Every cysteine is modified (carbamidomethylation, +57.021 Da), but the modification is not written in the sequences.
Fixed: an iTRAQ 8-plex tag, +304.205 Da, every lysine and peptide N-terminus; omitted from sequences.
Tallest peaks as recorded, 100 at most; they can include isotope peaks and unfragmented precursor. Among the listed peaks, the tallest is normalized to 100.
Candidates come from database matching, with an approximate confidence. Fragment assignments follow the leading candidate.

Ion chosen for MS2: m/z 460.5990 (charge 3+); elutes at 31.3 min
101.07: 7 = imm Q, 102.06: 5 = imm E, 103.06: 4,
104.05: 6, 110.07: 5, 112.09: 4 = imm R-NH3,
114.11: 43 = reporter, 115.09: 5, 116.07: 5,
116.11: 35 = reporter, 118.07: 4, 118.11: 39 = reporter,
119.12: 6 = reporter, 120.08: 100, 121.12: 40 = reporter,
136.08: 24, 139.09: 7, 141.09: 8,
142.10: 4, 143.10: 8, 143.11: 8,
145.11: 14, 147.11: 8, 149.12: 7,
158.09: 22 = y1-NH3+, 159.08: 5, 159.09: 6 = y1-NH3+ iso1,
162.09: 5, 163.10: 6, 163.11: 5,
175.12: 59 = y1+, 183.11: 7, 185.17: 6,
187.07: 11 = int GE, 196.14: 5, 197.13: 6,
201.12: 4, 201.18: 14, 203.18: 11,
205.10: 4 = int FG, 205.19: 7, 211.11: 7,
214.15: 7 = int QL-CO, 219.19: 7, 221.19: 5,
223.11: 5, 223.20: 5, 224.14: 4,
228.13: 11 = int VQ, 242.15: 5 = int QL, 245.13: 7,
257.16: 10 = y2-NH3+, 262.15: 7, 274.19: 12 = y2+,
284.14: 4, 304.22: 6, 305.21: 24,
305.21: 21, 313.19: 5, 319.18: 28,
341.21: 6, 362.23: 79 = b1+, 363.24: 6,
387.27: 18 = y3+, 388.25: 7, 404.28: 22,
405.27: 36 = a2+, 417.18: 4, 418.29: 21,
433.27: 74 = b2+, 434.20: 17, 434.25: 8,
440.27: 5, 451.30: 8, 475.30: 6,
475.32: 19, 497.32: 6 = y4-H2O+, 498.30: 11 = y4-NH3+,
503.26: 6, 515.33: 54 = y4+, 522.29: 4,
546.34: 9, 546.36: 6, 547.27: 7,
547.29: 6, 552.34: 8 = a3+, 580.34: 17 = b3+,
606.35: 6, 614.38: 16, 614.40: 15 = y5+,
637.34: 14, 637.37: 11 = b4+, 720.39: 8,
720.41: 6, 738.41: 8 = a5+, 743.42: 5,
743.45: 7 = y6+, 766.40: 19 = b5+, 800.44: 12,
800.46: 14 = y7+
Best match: GAFGEVQLVR
Confidence: 99%
Close rivals: none
Modified residues: only the fixed ones | Chemical formula: C55[13C]7H102N17[15N]O17 | Monoisotopic mass: 1378.7876 Da | Precursor mass error: -9.0 ppm | Cleavages seen: 9 of 9 | Measured neutral mass: 1378.775 Da | Order taken from the database: none

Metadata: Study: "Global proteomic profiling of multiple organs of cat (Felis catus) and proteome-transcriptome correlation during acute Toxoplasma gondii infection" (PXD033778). The sample was obtained from Felis catus. Protease used: trypsin. Measured on TripleTOF 5600.